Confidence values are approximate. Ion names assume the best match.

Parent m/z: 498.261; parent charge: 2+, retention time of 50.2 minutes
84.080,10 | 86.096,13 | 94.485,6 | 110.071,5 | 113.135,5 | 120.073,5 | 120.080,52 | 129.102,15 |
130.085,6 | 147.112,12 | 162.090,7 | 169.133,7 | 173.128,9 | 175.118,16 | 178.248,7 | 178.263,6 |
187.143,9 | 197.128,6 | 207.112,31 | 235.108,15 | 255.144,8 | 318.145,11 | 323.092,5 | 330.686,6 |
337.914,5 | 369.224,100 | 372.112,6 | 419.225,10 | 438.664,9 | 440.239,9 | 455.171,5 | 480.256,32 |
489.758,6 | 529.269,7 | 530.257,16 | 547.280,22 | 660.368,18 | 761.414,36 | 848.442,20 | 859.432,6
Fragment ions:
imm K-NH3 84.080
imm L/I 86.096
imm F 120.080
y1-H2O 129.102
y1-NH3 130.085
y1 147.112
a2 207.112
b2 235.108
b3-H2O 318.145
y6++ 330.686
y4 419.225
y5-H2O 529.269
y5-NH3 530.257
y5 547.280
y6 660.368
y7 761.414
y8 848.442
Peptide candidates:
1. FSTIQQGSK, 99%
Mods: none | Elemental formula: C43H70N12O15 | Calculated monoisotopic mass: 994.5084 Da | Matched intensity: 52% | Backbone bonds with an ion: 6 of 8 | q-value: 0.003 | Peptide ends: one end was not made by the enzyme | Stretches of unproven order: Q6-S8

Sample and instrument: Experimental condition: organism: Saccharomyces cerevisiae. The sample was digested using trypsin. Acquired with HCD fragmentation.